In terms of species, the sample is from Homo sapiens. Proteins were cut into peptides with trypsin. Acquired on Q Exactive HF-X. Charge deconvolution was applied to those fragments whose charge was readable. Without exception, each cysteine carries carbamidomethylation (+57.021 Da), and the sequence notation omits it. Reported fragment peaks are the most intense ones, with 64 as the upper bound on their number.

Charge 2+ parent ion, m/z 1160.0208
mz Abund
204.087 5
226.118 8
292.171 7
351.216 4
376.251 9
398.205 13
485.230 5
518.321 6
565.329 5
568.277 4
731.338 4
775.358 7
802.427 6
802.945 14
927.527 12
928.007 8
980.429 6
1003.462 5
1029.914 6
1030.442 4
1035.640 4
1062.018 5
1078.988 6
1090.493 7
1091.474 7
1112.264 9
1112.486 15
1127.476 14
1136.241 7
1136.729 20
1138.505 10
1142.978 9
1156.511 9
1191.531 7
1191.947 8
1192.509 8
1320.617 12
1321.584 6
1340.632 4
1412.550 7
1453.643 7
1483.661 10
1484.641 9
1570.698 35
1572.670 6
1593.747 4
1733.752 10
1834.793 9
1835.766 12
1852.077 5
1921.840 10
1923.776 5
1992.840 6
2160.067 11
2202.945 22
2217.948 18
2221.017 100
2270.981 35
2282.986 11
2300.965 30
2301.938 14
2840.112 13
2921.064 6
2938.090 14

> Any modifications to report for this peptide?
Yes. Reportable: a SILAC label on K20.

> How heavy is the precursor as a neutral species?
Result 2318.027 Da; calc: (m/z − 1.00728) × 2.

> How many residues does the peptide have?
20 amino acid residues.

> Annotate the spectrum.
- 351.216: y3+
- 398.205: b4+
- 485.230: b5+
- 568.277: b6-H2O+
- 731.338: b7-H2O+
- 775.358: y6+
- 1003.462: y8+
- 1090.493: y9+
- 1191.531: y10+
- 1320.617: y11+
- 1483.661: y12+
- 1570.698: y13+
- 1733.752: y14+
- 1834.793: y15+
- 1921.840: y16+
- 1992.840: y17+
- 2217.948: y19+

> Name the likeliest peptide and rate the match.
TPQASTYSYETSDLCYTAEK(+4.03), probability 99%

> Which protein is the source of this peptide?
Microtubule-associated protein 1B (MAP1B, P46821), residues 2051 to 2070.

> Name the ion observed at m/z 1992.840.
Peak m/z 1992.840 -> y17+: the last 17 residues (ASTYSYETSDLCYTAEK), charge 1+.

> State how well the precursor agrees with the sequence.
Computed m/z 1160.0172, giving +3.1 ppm error.